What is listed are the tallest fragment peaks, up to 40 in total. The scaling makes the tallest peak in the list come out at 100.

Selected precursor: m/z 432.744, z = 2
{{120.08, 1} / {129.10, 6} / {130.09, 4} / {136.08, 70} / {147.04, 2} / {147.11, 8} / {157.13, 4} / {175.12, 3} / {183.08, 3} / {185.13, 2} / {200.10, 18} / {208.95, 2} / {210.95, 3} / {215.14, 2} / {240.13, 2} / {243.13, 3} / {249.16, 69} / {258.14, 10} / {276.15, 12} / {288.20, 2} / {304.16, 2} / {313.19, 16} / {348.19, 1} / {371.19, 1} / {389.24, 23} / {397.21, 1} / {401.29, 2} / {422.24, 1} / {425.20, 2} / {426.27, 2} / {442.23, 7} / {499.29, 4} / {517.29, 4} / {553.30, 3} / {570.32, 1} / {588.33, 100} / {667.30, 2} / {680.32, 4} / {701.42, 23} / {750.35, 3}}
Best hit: YIAQLEK (prob. 99%)
Modified residues: none | Theoretical neutral mass: 863.4753 Da | Matched intensity: 91% | Cleavages seen: 6 of 6 | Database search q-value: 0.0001 | Precursor neutral mass: 863.473 Da | Order taken from the database: none
Ions assigned: y1-H2O at 129.10, y1-NH3 at 130.09, immonium Y at 136.08, y1 at 147.11, int. IA-CO at 157.13, int. IA at 185.13, int. AQ at 200.10, int. LE-CO at 215.14, int. LE at 243.13, a2 at 249.16, y2-H2O at 258.14, y2 at 276.15, int. IAQ at 313.19, b3 at 348.19, int. QLE at 371.19, y3 at 389.24, int. IAQL at 426.27, int. AQLE at 442.23, y4-H2O at 499.29, y4 at 517.29, y5-H2O at 570.32, y5 at 588.33, y6 at 701.42

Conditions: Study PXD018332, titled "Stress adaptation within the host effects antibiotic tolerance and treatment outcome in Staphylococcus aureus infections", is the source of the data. Sample from Staphylococcus aureus. The study asks how host-mediated stress (acidic pH, neutrophils, murine abscesses) and antibiotic treatment promote antibiotic-tolerant persisters in Staphylococcus aureus. Proteomics of insoluble protein fractions was used to link protein aggregation with dormancy and regrowth. Recorded for this sample: extract: insoluble protein fraction, trypsin digest. Digested with trypsin. Instrument = Q Exactive.